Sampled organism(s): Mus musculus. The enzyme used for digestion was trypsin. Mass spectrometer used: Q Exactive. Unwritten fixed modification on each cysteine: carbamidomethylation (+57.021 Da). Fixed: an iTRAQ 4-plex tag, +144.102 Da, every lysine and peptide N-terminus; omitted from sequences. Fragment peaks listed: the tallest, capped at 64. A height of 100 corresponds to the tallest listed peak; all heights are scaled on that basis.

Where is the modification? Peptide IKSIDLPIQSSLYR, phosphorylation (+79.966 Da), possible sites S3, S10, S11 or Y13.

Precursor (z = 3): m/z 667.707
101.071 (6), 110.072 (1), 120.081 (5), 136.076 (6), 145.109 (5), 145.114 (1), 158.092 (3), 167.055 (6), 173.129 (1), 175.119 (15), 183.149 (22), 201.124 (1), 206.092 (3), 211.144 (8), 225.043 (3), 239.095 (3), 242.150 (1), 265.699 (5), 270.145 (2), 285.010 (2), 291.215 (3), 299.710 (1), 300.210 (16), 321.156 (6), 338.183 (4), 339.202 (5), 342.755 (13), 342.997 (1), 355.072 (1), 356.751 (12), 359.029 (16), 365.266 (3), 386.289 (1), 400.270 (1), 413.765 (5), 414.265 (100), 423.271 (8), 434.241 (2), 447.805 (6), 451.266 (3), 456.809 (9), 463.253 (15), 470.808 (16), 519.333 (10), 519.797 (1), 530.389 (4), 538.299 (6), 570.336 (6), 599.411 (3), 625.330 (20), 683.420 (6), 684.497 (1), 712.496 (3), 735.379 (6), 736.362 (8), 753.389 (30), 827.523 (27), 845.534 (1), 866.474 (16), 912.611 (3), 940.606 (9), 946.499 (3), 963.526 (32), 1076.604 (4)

S3 bears the modification, and the peptide is IKS[Phospho]IDLPIQSSLYR. Putting the modification on S3 matches y5 at 625.330, y6 at 753.389 and y8 at 963.526; putting it on S10 does not. Checked against y5 at 625.330, y6 at 753.389 and y8 at 963.526: S3 fits, no fit for S11. Ion(s) y5 at 625.330, y6 at 753.389 and y8 at 963.526: match for S3, no match for Y13.

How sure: very strong
Assignments: 101.071 immonium Q; 136.076 immonium Y; 145.109 cleaved tag; 158.092 y1-NH3; 173.129 internal SL-CO; 175.119 y1; 183.149 internal LP-CO; 201.124 internal SL; 211.144 internal LP; 242.150 internal IQ; 265.699 b2++; 300.210 b3-H3PO4++; 321.156 y2-NH3; 338.183 y2; 339.202 internal PIQ; 356.751 b4-H3PO4++; 414.265 b5-H3PO4++; 434.241 y3-NH3; 451.266 y3; 463.253 b5++; 470.808 b6-H3PO4++; 519.333 b7-H3PO4++; 519.797 b6++; 530.389 b2; 538.299 y4; 599.411 b3-H3PO4; 625.330 y5; 683.420 b10-H3PO4++; 712.496 b4-H3PO4; 735.379 y6-H2O; 736.362 y12++; 753.389 y6; 827.523 b5-H3PO4; 866.474 y7; 940.606 b6-H3PO4; 946.499 y8-NH3; 963.526 y8; 1076.604 y9